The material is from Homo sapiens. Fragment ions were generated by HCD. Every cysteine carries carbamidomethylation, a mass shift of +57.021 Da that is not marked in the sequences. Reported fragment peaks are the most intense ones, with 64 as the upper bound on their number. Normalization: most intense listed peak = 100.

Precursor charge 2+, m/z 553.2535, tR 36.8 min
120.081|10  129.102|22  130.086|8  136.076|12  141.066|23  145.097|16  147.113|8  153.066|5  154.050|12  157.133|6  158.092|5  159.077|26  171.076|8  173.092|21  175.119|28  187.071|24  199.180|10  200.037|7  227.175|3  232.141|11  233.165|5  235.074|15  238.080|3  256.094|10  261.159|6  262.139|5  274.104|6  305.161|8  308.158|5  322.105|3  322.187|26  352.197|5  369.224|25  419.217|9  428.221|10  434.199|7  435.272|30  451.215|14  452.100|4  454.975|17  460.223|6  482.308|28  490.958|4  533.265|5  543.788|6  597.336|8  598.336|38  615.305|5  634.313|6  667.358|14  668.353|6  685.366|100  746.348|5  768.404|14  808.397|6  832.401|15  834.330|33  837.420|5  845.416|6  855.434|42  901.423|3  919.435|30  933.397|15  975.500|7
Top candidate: GESM(ox)SYLFR
Confidence: very high
PTMs: oxidation on M4
Molecular formula: C48H72N12O16S
Monoisotopic mass: 1104.4910 Da
Protein match: Phosphoribosyl pyrophosphate synthase-associated protein 2 (PRPSAP2, O60256)
Species: Homo sapiens
Precursor neutral mass: 1104.492 Da
Annotation:
- y1, 175.119
- y2, 322.187
- y3, 435.272
- y4, 598.336
- y5, 685.366
- y6, 832.401
- y7, 919.435
- y7²⁺, 460.223
- b2, 187.071
- b3, 274.104
- y1-NH3, 158.092
- y2-NH3, 305.161
- y5-H2O, 667.358
- y6-CH4SO, 768.404
- y7-CH4SO, 855.434
- y7-H2O, 901.423
- y7-CH4SO²⁺, 428.221
- y7-H2O²⁺, 451.215
- b3-H2O, 256.094
- a2, 159.077
- int. LF-CO, 233.165
- int. SM(ox), 235.074
- int. LF, 261.159
- int. SM(ox)S, 322.105
- imm F, 120.081
- imm Y, 136.076